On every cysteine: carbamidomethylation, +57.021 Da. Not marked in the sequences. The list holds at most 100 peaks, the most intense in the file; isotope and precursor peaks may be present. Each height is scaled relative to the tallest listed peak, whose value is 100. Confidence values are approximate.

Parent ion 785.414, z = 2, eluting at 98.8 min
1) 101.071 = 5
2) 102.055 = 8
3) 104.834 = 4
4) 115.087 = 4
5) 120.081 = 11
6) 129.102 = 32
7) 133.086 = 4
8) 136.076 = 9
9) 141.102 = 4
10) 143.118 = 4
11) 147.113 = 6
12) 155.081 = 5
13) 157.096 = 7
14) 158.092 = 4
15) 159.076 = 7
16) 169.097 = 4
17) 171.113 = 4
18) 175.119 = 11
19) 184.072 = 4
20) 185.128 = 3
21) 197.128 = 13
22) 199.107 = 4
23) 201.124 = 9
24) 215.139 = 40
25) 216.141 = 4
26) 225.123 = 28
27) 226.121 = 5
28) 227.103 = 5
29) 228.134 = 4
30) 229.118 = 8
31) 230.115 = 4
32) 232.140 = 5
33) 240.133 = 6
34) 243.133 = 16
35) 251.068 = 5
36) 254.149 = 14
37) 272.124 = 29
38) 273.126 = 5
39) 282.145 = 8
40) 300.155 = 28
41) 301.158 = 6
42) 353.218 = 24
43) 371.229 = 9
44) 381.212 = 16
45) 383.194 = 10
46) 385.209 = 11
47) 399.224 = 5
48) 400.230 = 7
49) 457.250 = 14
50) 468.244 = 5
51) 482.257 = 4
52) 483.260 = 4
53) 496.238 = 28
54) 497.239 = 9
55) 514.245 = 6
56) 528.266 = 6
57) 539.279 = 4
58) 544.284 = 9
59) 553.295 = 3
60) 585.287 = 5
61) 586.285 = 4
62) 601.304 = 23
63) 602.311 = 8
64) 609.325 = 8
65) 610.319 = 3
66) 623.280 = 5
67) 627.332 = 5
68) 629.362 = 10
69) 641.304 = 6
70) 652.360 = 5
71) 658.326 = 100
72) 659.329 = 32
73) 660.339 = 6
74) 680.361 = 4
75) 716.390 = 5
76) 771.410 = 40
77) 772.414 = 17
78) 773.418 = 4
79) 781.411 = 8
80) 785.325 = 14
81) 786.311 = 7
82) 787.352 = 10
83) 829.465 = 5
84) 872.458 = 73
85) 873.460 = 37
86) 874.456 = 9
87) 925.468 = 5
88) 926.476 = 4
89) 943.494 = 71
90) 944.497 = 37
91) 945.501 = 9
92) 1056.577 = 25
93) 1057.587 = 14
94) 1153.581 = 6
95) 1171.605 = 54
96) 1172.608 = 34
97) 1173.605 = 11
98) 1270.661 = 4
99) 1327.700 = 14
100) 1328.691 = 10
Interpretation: ELGVDLATIGGSGPAGR
Confidence: high
Alternatives: none found
Elemental formula: C66H112N20O24; Share of listed intensity explained: 79%; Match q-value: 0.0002; Species: Chlorella vulgaris; Stretches of unproven order: E1-L2, P14-A15
Fragment annotation: y1 at 175.12; y2 at 232.14; y4 at 400.23; y5 at 457.25; y6 at 544.28; y7 at 601.30; y8 at 658.33; y9 at 771.41; y10 at 872.46; y11 at 943.49; y12 at 1056.58; y13 at 1171.61; y14 at 1270.66; y15 at 1327.70; b2 at 243.13; b3 at 300.16; b4 at 399.22; b5 at 514.25; b6 at 627.33; y1-NH3 at 158.09; y8-NH3 at 641.30; b2-H2O at 225.12; b3-H2O at 282.15; b4-H2O at 381.21; b5-H2O at 496.24; b6-H2O at 609.33; b7-H2O at 680.36; b8-H2O at 781.41; a1 at 102.06; a2 at 215.14; a4 at 371.23; int. GV-CO at 129.10; int. PA-CO at 141.10; int. LG-CO at 143.12; int. GP at 155.08; int. GV at 157.10; int. PA at 169.10; int. LG at 171.11; int. LA at 185.13; int. DL-CO at 201.12; int. IGG at 228.13; int. DL at 229.12; int. GVD at 272.12; int. LGVD at 385.21; a2 isotope at 216.14; int. GVD isotope at 273.13; b3 isotope at 301.16; b5-H2O isotope at 497.24; y7 isotope at 602.31; y8 isotope at 659.33; y9 isotope at 772.41; y9 2nd isotope at 773.42; y10 isotope at 873.46; y10 2nd isotope at 874.46; y11 isotope at 944.50; y11 2nd isotope at 945.50; y12 isotope at 1057.59; y13 isotope at 1172.61; y13 2nd isotope at 1173.61

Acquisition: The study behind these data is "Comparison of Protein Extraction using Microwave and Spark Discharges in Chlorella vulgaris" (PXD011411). Sample source (organism): Chlorella vulgaris. Experimental condition: material: whole cells; treatment: spark discharge; extract: pellet; time: directly processed. Protein digestion was performed with trypsin. Fragmentation: HCD; instrument: Q Exactive.